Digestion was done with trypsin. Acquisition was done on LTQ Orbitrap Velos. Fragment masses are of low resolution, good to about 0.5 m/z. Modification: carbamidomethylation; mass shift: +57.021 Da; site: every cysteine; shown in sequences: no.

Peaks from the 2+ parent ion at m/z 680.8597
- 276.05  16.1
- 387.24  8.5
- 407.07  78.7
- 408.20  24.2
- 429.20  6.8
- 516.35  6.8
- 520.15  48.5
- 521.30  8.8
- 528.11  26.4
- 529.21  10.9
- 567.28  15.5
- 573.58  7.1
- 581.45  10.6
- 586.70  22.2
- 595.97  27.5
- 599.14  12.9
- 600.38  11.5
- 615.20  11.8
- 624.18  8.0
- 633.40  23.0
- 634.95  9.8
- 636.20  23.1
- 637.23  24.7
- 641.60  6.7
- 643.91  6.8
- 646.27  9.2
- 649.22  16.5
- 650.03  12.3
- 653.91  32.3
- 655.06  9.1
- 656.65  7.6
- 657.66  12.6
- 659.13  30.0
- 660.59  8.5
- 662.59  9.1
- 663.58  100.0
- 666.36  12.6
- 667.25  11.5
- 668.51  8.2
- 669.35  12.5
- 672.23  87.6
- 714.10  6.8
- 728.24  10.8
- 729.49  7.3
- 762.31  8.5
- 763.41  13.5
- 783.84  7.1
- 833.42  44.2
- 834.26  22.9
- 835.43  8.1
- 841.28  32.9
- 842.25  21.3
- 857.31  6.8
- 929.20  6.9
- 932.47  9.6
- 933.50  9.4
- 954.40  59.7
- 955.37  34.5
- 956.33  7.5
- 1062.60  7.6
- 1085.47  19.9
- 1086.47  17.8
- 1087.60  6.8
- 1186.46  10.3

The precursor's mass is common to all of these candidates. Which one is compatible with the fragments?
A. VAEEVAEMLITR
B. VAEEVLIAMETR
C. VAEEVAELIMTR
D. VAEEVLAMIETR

Best fit: C
b and y ions matched: 12 for A, 10 for B, 16 for C and 11 for D.

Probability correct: 0.99
Peak annotations:
- 276.05: y2+
- 407.07: y3+
- 408.20: y3+ M+1
- 429.20: b4+
- 520.15: y4+
- 521.30: y4+ M+1
- 528.11: b5+
- 529.21: b5+ M+1
- 595.97: y10++
- 599.14: b6+
- 633.40: y5+
- 672.23: prec-H2O++
- 728.24: b7+
- 762.31: y6+
- 833.42: y7+
- 834.26: y7+ M+1
- 841.28: b8+
- 842.25: b8+ M+1
- 932.47: y8+
- 954.40: b9+
- 955.37: b9+ M+1
- 1085.47: b10+
- 1186.46: b11+